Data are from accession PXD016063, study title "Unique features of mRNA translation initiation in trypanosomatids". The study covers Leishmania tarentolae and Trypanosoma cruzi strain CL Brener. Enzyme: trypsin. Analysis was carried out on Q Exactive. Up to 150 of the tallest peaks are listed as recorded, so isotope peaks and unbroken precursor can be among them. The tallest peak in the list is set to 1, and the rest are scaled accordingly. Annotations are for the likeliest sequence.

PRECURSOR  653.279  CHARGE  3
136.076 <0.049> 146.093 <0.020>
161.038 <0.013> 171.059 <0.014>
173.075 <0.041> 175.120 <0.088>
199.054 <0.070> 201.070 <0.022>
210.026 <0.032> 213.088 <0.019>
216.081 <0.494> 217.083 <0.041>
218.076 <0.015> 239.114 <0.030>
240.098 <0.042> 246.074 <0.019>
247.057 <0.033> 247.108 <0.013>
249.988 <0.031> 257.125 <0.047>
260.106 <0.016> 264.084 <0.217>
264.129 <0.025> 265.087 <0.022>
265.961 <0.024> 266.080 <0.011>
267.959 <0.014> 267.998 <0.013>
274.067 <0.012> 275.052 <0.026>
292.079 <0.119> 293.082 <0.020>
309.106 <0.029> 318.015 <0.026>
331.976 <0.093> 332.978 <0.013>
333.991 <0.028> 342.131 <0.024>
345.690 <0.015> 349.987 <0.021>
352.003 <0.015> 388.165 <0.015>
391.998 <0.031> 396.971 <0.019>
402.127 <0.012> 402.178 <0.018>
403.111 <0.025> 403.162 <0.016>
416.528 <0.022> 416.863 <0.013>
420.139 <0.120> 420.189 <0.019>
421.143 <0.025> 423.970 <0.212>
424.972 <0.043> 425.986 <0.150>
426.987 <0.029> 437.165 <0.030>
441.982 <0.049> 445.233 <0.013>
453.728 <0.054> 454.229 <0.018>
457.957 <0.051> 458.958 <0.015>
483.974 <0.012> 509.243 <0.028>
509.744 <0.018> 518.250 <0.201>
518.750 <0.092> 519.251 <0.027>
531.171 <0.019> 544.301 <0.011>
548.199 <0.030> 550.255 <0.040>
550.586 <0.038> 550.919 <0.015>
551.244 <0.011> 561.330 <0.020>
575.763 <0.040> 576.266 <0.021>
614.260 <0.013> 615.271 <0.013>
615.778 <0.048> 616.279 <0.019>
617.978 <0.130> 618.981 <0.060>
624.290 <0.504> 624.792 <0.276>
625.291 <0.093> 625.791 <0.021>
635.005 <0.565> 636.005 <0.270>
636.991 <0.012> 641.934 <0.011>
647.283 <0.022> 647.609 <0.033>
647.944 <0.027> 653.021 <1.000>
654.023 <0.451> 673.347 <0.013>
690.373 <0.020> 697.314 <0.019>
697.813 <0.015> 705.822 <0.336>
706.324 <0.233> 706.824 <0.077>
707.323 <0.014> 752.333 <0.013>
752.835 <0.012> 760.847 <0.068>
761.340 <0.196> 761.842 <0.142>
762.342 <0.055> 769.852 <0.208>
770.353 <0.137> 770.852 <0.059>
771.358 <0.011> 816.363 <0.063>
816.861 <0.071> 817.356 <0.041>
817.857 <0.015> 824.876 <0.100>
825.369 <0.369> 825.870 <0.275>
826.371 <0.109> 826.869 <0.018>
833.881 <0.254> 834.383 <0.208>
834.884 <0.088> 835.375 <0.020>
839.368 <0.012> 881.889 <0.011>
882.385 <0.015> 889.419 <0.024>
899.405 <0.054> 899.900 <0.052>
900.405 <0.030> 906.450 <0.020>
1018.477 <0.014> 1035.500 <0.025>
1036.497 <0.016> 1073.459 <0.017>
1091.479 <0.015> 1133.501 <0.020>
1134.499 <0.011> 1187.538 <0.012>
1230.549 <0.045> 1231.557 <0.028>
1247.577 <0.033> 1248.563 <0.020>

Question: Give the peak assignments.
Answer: 175.120 = y(1) +R, 561.330 = y(4) +VMR, 690.373 = y(5) +E, 345.690 = y(5)(2+), 906.450 = y(7) +SE, 453.728 = y(7)(2+), 1035.500 = y(8) +E, 518.250 = y(8)(2+), 575.763 = y(9)(2+) +D, 1247.577 = y(10) +P, 624.290 = y(10)(2+), 705.822 = y(11)(2+) +Y, 769.852 = y(12)(2+) +Q, 833.881 = y(13)(2+) +Q, 899.405 = y(14)(2+) +M, 292.079 = b(2) +C[Carbamidomethyl]M, 420.139 = b(3) +Q, 548.199 = b(4) +Q, 445.233 = y(3)-NH3, 544.301 = y(4)-NH3, 673.347 = y(5)-NH3, 889.419 = y(7)-NH3, 509.243 = y(8)-H2O(2+), 1133.501 = y(9)-NH3, 1230.549 = y(10)-NH3, 615.778 = y(10)-NH3(2+), 697.314 = y(11)-NH3(2+), 760.847 = y(12)-H2O(2+), 761.340 = y(12)-NH3(2+), 824.876 = y(13)-H2O(2+), 825.369 = y(13)-NH3(2+), 274.067 = b(2)-H2O, 402.127 = b(3)-H2O, 403.111 = b(3)-NH3, 531.171 = b(4)-NH3, 264.084 = a(2), 647.283 = precursor-H2O(3+), 647.609 = precursor-NH3(3+), 213.088 = int PD, 217.083 = int ES, 257.125 = int QQ, 260.106 = int MQ, 342.131 = int PDE, 388.165 = int MQQ, 420.189 = int QQY, 136.076 = imm. Y, 265.087 = a(2)+i, 293.082 = b(2)+i, 421.143 = b(3)+i, 454.229 = y(7)(2+)+i, 509.744 = y(8)-H2O(2+)+i, 518.750 = y(8)(2+)+i, 519.251 = y(8)(2+)+2i, 576.266 = y(9)(2+)+i, 616.279 = y(10)-NH3(2+)+i, 624.792 = y(10)(2+)+i, 625.291 = y(10)(2+)+2i, 625.791 = y(10)(2+)+3i, 647.944 = precursor-NH3(3+)+i, 697.813 = y(11)-NH3(2+)+i, 706.324 = y(11)(2+)+i, 706.824 = y(11)(2+)+2i, 707.323 = y(11)(2+)+3i, 761.842 = y(12)-NH3(2+)+i, 762.342 = y(12)-NH3(2+)+2i, 770.353 = y(12)(2+)+i, 770.852 = y(12)(2+)+2i, 771.358 = y(12)(2+)+3i, 825.870 = y(13)-NH3(2+)+i, 826.371 = y(13)-NH3(2+)+2i, 826.869 = y(13)-NH3(2+)+3i, 834.383 = y(13)(2+)+i, 834.884 = y(13)(2+)+2i, 899.900 = y(14)(2+)+i, 900.405 = y(14)(2+)+2i, 1036.497 = y(8)+i, 1134.499 = y(9)-NH3+i, 1231.557 = y(10)-NH3+i

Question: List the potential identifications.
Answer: C[Carbamidomethyl]MQQYPDESEEVMRR
Est. probability: 99%

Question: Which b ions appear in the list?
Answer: b2, b3 and b4.

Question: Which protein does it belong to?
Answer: Eukaryotic translation initiation factor 5, putative (Tc00.1047053504119.10, Q4CSE1, Trypanosoma cruzi), residues 218 to 232; it is shared, with other genes numbering 1.

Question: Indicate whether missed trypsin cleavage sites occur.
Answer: Yes, 1; the enzyme did not cut after R14.

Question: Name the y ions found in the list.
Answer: y1, y4, y5, y7, y8, y9, y10, y11, y12, y13 and y14.